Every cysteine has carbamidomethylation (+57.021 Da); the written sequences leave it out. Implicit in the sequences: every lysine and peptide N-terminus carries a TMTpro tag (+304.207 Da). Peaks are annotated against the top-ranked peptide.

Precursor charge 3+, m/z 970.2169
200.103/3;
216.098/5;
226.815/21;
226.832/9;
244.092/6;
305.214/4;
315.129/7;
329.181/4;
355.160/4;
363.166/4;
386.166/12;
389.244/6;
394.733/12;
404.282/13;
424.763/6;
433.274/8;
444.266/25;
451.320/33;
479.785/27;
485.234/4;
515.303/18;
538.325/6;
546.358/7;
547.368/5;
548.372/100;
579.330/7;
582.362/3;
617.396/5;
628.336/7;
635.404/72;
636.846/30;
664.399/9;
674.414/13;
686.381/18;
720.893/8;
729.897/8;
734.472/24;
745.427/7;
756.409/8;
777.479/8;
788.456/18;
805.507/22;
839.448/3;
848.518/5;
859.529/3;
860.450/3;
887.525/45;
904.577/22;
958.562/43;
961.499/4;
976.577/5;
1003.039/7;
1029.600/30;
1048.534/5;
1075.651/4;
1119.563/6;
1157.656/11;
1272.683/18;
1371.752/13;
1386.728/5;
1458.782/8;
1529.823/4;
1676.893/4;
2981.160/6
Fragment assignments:
- y1, 451.32
- y2, 548.37
- y3, 635.40
- y4, 734.47
- y5, 805.51
- y6, 904.58
- b1, 433.27
- b2, 546.36
- b3, 674.41
- b4, 788.46
- b5, 887.53
- b6, 958.56
- b7, 1029.60
- b8, 1157.66
- b9, 1272.68
- b10, 1371.75
- b11, 1458.78
- b12, 1529.82
- b13, 1676.89
- y3-H2O, 617.40
- y17-NH3^2, 1003.04
- a5, 859.53
- internal AQ, 200.10
- internal SQ, 216.10
- internal QD, 244.09
- internal AQD, 315.13
- internal SQI, 329.18
- internal FSQ, 363.17
- internal AAQD, 386.17
- intact tag, 305.21
Shortlist:
1. QLQNVAAQDVSAFSQIVAVSPK [firm]
Modifications: only the fixed ones; Theoretical neutral mass: 2907.6315 Da; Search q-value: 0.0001; Neutral mass: 2907.629 Da

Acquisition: The peptides come from proteins digested with trypsin. Mass spectrometer used: Orbitrap Fusion Lumos.